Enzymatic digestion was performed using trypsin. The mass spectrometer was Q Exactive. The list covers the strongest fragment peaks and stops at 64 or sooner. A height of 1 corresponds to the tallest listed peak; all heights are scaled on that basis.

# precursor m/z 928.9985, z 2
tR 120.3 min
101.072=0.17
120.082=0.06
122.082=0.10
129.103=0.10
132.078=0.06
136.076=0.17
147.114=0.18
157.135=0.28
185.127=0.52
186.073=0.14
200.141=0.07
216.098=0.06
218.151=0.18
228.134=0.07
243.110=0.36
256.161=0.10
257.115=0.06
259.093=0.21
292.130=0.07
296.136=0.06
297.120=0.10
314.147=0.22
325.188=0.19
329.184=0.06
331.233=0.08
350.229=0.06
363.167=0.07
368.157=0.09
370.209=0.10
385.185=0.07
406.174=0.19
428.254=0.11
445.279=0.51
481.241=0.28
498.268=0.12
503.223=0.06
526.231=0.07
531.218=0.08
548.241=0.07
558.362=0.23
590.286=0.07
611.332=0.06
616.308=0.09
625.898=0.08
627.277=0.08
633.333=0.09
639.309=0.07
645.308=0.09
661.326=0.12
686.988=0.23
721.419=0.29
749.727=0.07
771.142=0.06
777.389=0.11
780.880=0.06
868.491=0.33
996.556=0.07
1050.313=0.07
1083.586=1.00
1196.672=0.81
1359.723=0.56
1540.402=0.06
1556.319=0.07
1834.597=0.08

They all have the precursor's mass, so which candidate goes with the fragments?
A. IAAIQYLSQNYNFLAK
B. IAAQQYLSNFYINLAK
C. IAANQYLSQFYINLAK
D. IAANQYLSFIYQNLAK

Option C. Matched fragment ions of the b and y series: 5 for A, 9 for B, 16 for C and 13 for D.

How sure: high, 99%
What each peak is: 147.11 = y1 | 218.15 = y2 | 331.23 = y3 | 445.28 = y4 | 558.36 = y5 | 721.42 = y6 | 868.49 = y7 | 996.56 = y8 | 1083.59 = y9 | 1196.67 = y10 | 1359.72 = y11 | 185.13 = b2 | 256.16 = b3 | 370.21 = b4 | 498.27 = b5 | 661.33 = b6 | 129.10 = y1-H2O | 200.14 = y2-H2O | 428.25 = y4-NH3 | 481.24 = b5-NH3 | 157.14 = a2 | 633.33 = a6 | 216.10 = internal SQ | 228.13 = internal IN | 243.11 = internal NQ | 292.13 = internal QY | 314.15 = internal ANQ | 329.18 = internal LSQ | 363.17 = internal SQF | 385.19 = internal AANQ | 406.17 = internal NQY | 526.23 = internal SQFY | 101.07 = immonium Q | 120.08 = immonium F | 136.08 = immonium Y